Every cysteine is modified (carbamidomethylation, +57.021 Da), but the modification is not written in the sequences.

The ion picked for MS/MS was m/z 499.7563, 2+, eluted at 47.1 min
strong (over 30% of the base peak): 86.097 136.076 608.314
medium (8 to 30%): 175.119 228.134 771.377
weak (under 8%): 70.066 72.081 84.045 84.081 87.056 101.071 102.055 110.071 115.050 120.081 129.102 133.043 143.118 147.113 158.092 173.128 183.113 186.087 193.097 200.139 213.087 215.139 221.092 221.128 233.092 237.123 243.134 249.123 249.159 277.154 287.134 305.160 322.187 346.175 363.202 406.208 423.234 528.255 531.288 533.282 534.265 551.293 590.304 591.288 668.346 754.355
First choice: GGLYGQTFR (very high)
Modified residues: none
Precursor mass error: -0.1 ppm
Share of listed intensity explained: 87%
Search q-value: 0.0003
Source protein: Alanine--glyoxylate aminotransferase 2, mitochondrial (LOC127370292, A0A8C4HAX1)
Residues: 478-486
Organism: Dicentrarchus labrax
Neutral mass: 997.498 Da
Matched peaks: 84.045 [imm(Q-NH3)] | 86.097 [imm(L/I)] | 87.056 [a(2)] | 101.071 [imm(Q)] | 115.050 [b(2)] | 120.081 [imm(F)] | 136.076 [imm(Y)] | 158.092 [y(1)-NH3] | 175.119 [y(1)] | 186.087 [int GQ] | 193.097 [int YG-CO] | 200.139 [a(3)] | 221.092 [int YG] | 221.128 [int TF-CO] | 228.134 [b(3)] | 249.123 [int TF] | 249.159 [int LY-CO] | 277.154 [int LY] | 287.134 [int GQT] | 305.160 [y(2)-NH3] | 322.187 [y(2)] | 406.208 [y(3)-NH3] | 423.234 [y(3)] | 533.282 [y(4)-H2O] | 534.265 [y(4)-NH3] | 551.293 [y(4)] | 590.304 [y(5)-H2O] | 591.288 [y(5)-NH3] | 608.314 [y(5)] | 754.355 [y(6)-NH3] | 771.377 [y(6)]

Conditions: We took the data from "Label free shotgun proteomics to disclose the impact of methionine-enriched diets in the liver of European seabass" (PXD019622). The specimen is from Dicentrarchus labrax. Sample conditions: material: liver; time: 85 days of feeding. The digest was prepared with trypsin. The instrument in this experiment was Q Exactive.